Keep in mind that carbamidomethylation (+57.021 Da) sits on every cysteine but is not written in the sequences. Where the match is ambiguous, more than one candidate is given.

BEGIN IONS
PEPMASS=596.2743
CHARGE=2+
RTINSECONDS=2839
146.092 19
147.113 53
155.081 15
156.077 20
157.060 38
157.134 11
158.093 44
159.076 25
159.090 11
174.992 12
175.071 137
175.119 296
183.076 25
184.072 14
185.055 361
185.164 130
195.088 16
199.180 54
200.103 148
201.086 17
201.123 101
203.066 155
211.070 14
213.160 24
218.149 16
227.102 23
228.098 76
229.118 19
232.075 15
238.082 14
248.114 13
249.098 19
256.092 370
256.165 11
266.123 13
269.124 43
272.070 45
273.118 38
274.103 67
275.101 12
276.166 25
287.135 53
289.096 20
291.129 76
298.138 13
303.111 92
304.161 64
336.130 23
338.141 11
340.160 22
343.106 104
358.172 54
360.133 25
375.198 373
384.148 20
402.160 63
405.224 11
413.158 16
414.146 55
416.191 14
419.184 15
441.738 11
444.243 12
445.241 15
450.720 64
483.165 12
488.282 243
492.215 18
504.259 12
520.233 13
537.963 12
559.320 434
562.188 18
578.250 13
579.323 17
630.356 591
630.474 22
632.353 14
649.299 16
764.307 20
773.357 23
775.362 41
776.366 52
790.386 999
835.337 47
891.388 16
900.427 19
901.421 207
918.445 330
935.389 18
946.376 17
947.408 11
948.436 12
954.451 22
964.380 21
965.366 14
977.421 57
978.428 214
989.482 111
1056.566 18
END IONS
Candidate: DSAQCAAIAER [99%]
Formula: C46H78N16O19S; Theoretical neutral mass: 1190.5350 Da; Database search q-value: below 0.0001; Protein's organism: Homo sapiens; Neutral mass: 1190.534 Da; Order taken from the database: D1-S2
Assignments: 175.119 y1, 304.161 y2, 375.198 y3, 488.282 y4, 559.320 y5, 630.356 y6, 790.386 y7, 918.445 y8, 989.482 y9, 203.066 b2, 274.103 b3, 402.160 b4, 562.188 b5, 158.093 y1-NH3, 287.135 y2-NH3, 358.172 y3-NH3, 773.357 y7-NH3, 900.427 y8-H2O, 901.421 y8-NH3, 450.720 y8-H2O++, 185.055 b2-H2O, 256.092 b3-H2O, 384.148 b4-H2O, 175.071 a2, 159.076 internal SA, 183.076 internal AE-H2O, 200.103 internal AQ, 201.086 internal AE, 232.075 internal CA, 256.165 internal AAI, 289.096 internal QC, 303.111 internal CAA, 360.133 internal AQC

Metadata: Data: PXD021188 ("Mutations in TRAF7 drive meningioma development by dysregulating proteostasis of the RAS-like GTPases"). Organism of origin: Homo sapiens. Conditions of this sample: material: primary meningeal cells; extract: tryptic digest, total proteome. The digest was prepared with trypsin. The experiment used Q Exactive HF as its mass spectrometer.